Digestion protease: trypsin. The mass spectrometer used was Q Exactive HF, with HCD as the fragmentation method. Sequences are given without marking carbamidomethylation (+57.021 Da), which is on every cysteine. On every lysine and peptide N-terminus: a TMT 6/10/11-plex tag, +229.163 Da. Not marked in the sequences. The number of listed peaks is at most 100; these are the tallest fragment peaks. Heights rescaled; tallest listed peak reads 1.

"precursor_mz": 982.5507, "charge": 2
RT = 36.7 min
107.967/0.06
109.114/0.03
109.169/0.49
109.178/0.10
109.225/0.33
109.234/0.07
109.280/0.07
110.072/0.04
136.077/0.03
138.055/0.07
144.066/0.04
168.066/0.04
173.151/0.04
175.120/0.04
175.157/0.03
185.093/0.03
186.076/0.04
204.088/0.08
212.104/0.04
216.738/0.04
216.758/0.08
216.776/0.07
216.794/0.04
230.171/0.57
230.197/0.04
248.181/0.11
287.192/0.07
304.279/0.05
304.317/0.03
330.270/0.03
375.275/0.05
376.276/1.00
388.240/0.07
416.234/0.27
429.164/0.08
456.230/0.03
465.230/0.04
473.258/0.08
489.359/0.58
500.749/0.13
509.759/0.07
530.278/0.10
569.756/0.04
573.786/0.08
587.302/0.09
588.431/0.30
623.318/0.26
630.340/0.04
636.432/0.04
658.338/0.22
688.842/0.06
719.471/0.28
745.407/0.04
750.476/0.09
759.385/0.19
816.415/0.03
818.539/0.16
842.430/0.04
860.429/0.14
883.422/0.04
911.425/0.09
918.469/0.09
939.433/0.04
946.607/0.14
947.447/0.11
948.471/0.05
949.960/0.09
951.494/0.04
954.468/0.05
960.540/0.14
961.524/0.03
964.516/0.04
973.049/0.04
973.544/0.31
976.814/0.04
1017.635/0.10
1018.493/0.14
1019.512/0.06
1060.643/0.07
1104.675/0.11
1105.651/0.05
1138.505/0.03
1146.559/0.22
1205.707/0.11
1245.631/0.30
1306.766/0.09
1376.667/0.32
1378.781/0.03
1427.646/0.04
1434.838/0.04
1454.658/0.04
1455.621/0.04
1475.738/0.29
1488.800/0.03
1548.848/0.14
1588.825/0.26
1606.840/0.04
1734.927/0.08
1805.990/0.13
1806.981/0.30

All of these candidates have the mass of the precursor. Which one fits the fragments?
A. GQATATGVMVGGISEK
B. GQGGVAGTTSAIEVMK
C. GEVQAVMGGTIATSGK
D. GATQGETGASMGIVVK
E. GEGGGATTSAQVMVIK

The answer is E. Ion matches (b and y): 3 for A, 3 for B, 5 for C, 4 for D and 26 for E.

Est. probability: 0.99
Peaks accounted for: {"y1+": 376.276, "y2+": 489.359, "intact tag": 230.171, "b13+": 1376.667, "parent-H2O++": 973.544, "y3+": 588.431, "b12+": 1245.631, "b14+": 1475.738, "y4+": 719.471, "b2+": 416.234, "b15+": 1588.825, "b11+": 1146.559, "b6+": 658.338, "b7+": 759.385, "y5+": 818.539, "b8+": 860.429, "b10+": 1018.493, "y14+": 1548.848, "y6+": 946.607, "y9+": 1205.707, "y8+": 1104.675, "b4+": 530.278, "y7+": 1017.635, "y10+": 1306.766, "b5+": 587.302, "b3+": 473.258, "b1+": 287.192, "a2+": 388.240, "y12+": 1434.838, "a6+": 630.340, "b8-H2O+": 842.430}